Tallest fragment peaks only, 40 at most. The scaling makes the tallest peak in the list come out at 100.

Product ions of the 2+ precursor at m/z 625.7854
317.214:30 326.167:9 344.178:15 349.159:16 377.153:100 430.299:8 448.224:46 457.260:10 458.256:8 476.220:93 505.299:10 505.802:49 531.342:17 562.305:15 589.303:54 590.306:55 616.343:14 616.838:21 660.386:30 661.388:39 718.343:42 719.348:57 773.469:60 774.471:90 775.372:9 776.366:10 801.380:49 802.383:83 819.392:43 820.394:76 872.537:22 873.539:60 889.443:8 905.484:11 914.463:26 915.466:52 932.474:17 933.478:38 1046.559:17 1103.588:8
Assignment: TQM[Oxidation]VGELWDR [95%]
Modified residues: oxidation on M3
Molecular formula: C53H83N15O18S
Theoretical neutral mass: 1249.5761 Da
Matched intensity: 25%
Bonds covered: 5 of 9
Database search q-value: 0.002
Observed mass: 1249.556 Da
Peptide ends: one end was not made by the enzyme
Order not shown by the fragments: T1-M3, W8-R10
Peak annotations: a3 349.159 | b3 377.153 | a4 448.224 | b4 476.220 | y4 589.303 | y5 718.343 | b7 775.372

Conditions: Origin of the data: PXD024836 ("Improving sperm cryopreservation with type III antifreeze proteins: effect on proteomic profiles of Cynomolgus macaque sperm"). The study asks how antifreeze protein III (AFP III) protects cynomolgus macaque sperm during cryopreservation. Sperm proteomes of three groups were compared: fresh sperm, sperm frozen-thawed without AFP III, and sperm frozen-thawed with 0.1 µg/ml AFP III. Conditions of this sample: organism: Macaca fascicularis; material: sperm. The proteins were cleaved with trypsin. Measurements were performed with timsTOF Pro as the instrument.